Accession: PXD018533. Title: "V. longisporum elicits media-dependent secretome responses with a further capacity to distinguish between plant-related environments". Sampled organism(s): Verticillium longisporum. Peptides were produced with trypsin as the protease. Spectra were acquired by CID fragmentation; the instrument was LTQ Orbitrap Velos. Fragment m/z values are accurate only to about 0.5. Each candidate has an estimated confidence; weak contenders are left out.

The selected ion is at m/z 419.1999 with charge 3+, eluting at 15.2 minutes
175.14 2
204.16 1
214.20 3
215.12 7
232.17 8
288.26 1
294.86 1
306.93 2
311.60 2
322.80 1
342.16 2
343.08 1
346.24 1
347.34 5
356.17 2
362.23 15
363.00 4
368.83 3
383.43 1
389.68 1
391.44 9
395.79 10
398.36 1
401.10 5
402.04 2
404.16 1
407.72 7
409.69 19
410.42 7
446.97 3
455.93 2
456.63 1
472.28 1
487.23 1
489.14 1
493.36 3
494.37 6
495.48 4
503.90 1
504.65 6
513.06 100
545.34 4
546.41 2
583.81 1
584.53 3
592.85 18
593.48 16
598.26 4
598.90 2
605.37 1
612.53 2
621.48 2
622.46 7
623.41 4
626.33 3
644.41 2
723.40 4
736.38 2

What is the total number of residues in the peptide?
The peptide is 10 residues long.

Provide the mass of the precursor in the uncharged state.
The calculation (m/z − 1.00728) × 3 returns 1254.578 Da.

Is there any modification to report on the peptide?
Yes, as follows: carbamidomethylation on C2.

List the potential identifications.
AC(+57.02)NEHVEQIR (99%)

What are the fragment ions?
232.17 = b2; 391.44 = y6^2; 395.79 = y9^3; 455.93 = y7^2; 513.06 = y8^2; 545.34 = y4; 592.85 = y9^2; 644.41 = y5

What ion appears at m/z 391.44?
What appears at m/z 391.44 is y6^2, namely the last 6 residues (HVEQIR), charge 2+.

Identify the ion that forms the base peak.
Peak at m/z 513.06, assigned y8^2: the last 8 residues (NEHVEQIR), charge 2+.